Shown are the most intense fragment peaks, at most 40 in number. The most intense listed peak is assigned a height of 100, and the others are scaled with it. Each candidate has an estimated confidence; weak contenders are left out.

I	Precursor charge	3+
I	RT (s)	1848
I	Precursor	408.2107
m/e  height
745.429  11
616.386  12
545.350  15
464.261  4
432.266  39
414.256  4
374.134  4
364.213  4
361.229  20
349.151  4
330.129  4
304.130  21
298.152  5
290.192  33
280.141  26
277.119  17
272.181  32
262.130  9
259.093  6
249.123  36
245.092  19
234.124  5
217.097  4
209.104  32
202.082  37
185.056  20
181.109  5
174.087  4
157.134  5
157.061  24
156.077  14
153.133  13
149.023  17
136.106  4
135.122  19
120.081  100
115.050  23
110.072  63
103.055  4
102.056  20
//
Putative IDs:
1. SNFEEALAAHK[Label:13C(6)] | very high, 99%
PTMs: a heavy SILAC label on K11 | Formula: C47[13C]6H81N15O18 | Error: +1.4 ppm | Matched intensity: 79% | Cleavages seen: 9 of 10 | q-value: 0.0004 | Protein: Protein disulfide-isomerase (P4hb, P09103) | Residues: 34-44 | Taxon: Mus musculus
Annotated peaks: Imm-E = 102.056, Imm-H = 110.072, Imm-F = 120.081, y1-H2O = 135.122, y1-NH3 = 136.106, y1 = 153.133, a2 = 174.087, internal AH-CO = 181.109, b2-NH3 = 185.056, b2 = 202.082, internal AH = 209.104, internal FE-CO = 249.123, internal EE = 259.093, y2-H2O = 272.181, internal FE = 277.119, internal AAH = 280.141, y2 = 290.192, internal EEA = 330.129, b3 = 349.151, y3 = 361.229, y7-H2O^2+ = 364.213, y4-H2O = 414.256, y4 = 432.266, y5 = 545.350, y6 = 616.386, y7 = 745.429

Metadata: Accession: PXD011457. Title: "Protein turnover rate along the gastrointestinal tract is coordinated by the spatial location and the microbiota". Derived from Mus musculus. Recorded for this sample: treatment: germ-free. The digest was prepared with trypsin. Fragmented using HCD.